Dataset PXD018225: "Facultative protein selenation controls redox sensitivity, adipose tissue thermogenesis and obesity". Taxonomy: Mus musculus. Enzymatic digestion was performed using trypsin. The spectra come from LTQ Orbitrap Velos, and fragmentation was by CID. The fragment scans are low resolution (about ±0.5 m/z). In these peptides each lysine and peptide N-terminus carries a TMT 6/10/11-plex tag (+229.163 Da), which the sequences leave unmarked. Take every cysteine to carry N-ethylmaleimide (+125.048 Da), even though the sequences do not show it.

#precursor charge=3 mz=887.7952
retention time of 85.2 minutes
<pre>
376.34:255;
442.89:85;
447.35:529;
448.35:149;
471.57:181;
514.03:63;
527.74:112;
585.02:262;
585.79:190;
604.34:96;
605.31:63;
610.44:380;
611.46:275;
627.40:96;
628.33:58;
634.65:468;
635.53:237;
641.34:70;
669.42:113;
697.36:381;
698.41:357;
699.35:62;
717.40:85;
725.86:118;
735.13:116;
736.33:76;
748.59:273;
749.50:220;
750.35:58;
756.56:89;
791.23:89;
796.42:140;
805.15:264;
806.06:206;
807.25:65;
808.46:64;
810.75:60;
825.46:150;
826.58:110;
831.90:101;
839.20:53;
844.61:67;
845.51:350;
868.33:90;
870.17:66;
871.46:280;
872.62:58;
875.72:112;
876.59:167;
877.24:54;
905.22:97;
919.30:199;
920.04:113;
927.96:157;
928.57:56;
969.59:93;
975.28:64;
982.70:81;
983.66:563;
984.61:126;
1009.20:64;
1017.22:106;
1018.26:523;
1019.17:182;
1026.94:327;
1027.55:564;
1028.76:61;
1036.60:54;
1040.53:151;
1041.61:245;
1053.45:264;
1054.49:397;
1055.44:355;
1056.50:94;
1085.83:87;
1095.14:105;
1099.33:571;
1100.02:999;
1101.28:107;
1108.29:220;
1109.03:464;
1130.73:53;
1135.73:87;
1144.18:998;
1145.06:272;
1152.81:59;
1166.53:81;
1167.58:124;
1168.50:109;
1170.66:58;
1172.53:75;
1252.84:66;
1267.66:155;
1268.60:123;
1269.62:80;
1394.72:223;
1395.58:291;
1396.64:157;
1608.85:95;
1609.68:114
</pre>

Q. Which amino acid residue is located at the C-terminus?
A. Lysine [K].

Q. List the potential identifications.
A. HFIEQGINVCLCQSYAK (very high)

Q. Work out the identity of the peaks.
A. 376.34 = y_1; 442.89 = b_5++; 447.35 = y_2; 448.35 = y_2 isotope; 471.57 = b_6++; 527.74 = b_7++ or y_6++; 585.02 = b_8++; 610.44 = y_3; 627.40 = b_3; 634.65 = b_9++; 697.36 = y_4; 748.59 = b_10++; 756.56 = b_4; 805.15 = b_11++; 825.46 = y_5; 919.30 = b_12++; 1009.20 = y_14-H2O++; 1018.26 = y_14++; 1026.94 = b_14++; 1053.45 = y_6; 1054.49 = b_7; 1108.29 = b_15++; 1166.53 = y_7; 1267.66 = b_9; 1268.60 = b_9 isotope; 1394.72 = y_8; 1608.85 = b_11; 1609.68 = b_11 isotope

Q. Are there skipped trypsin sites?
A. No missed sites.

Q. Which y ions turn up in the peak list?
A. y1, y2, y3, y4, y5, y6, y7, y8 and y14.

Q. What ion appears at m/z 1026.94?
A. The peak at m/z 1026.94 is assigned to b_14++, which represents the first 14 residues (HFIEQGINVCLCQS), charge 2+.